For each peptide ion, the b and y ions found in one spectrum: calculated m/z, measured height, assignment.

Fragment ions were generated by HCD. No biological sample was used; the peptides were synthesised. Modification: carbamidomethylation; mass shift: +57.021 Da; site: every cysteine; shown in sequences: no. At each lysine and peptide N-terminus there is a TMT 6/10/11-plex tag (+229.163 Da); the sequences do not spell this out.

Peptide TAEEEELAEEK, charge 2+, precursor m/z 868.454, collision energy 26
331.2179; 57 b1+
376.2757; 100 y1+
402.2550; 41 b2+
505.3183; 90 y2+
531.2976; 69 b3+
634.3609; 57 y3+
660.3402; 60 b4+
705.3980; 77 y4+
789.3828; 58 b5+
818.4821; 66 y5+
918.4254; 85 b6+
947.5247; 47 y6+
1031.5094; 71 b7+
1076.5673; 46 y7+
1102.5465; 51 b8+
1205.6099; 46 y8+
1231.5891; 60 b9+
1334.6525; 27 y9+
1360.6317; 52 b10+
1405.6896; 44 y10+

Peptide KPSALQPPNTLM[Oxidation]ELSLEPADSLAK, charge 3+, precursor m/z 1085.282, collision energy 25
376.2757; 5 y1+
447.3128; 5 y2+
465.7765; 8 y7++
530.2978; 2 y8++
542.3500; 15 b6++
560.3969; 2 y3+
587.4281; 5 b1+
590.8763; 3 b7++
647.4290; 9 y4+
696.4242; 3 b9++
746.9481; 7 b10++
762.4559; 4 y5+
803.4901; 12 b11++
833.4930; 2 y6+
877.0078; 9 b12++
930.5458; 89 y7+
941.5291; 23 b13++
955.6341; 5 b5+
998.0711; 41 b14++
1041.5872; 31 b15++
1059.5884; 38 y8+
1083.6926; 55 b6+
1086.0770; 35 y18++
1098.1292; 23 b16++
1150.1063; 1 y19++
1162.6504; 100 b17++
1172.6724; 17 y9+
1211.1768; 1 b18++
1246.6953; 2 b19++
1259.7045; 26 y10+
1304.2089; 3 b20++
1334.2092; 2 y23++
1372.7885; 6 y11+
1391.8411; 2 b9+
1404.2668; 2 b22++
1439.7854; 2 b23++
1501.8311; 3 y12+
1605.9729; 2 b11+
1648.8665; 3 y13+

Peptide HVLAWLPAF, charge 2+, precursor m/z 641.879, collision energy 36
166.0863; 6 y1+
237.1234; 13 y2+
325.7130; 9 b4++
334.1761; 34 y3+
367.2291; 18 b1+
418.7527; 5 b5++
466.2975; 27 b2+
475.2947; 7 b6++
579.3816; 37 b3+
650.4187; 100 b4+
836.4980; 53 b5+
949.5821; 17 b6+

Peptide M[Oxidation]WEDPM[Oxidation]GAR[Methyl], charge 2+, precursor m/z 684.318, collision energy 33
189.1346; 21 y1+
260.1717; 2 y2+
317.1932; 4 y3+
377.2056; 10 b1+
561.2814; 100 y5+
563.2849; 3 b2+
676.3083; 3 y6+
692.3275; 4 b3+
805.3509; 2 y7+
807.3544; 51 b4+
991.4302; 4 y8+

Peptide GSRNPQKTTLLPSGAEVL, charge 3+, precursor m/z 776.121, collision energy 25
231.1703; 20 y2+
672.3563; 20 y7+
771.4619; 40 b10++
828.0038; 80 b11++
984.0756; 20 b15++
1048.5968; 100 b16++

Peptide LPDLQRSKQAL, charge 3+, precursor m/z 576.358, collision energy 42
132.1019; 7 y1+
203.1390; 3 y2+
331.1976; 1 y3+
343.2543; 98 b1+
440.3070; 3 b2+
466.2979; 3 y6++
476.7925; 3 b6++
530.3273; 19 y7++
555.3340; 100 b3+
586.8693; 47 y8++
644.3828; 4 y9++
668.4180; 17 b4+
688.4555; 5 y4+
692.9091; 27 y10++
775.4875; 12 y5+
796.4766; 4 b5+
798.4853; 1 b10++
1039.6097; 1 b7+
1384.8110; 1 y10+

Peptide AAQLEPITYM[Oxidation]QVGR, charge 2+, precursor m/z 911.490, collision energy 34
175.1190; 11 y1+
232.1404; 6 y2+
301.2073; 50 b1+
372.2444; 44 b2+
459.2674; 6 y4+
500.3030; 67 b3+
613.3871; 44 b4+
742.4297; 100 b5+
839.4824; 6 b6+
952.5665; 11 b7+
1053.6141; 6 b8+
1080.5507; 11 y9+

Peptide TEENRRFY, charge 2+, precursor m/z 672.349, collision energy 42
182.0812; 29 y1+
329.1496; 20 y2+
331.2179; 47 b1+
430.2272; 22 b5++
442.7223; 8 y6++
460.2605; 80 b2+
485.2507; 83 y3+
508.2777; 46 b6++
581.8120; 17 b7++
589.3031; 100 b3+
641.3518; 32 y4+
703.3460; 75 b4+
755.3947; 39 y5+
859.4471; 49 b5+
884.4373; 15 y6+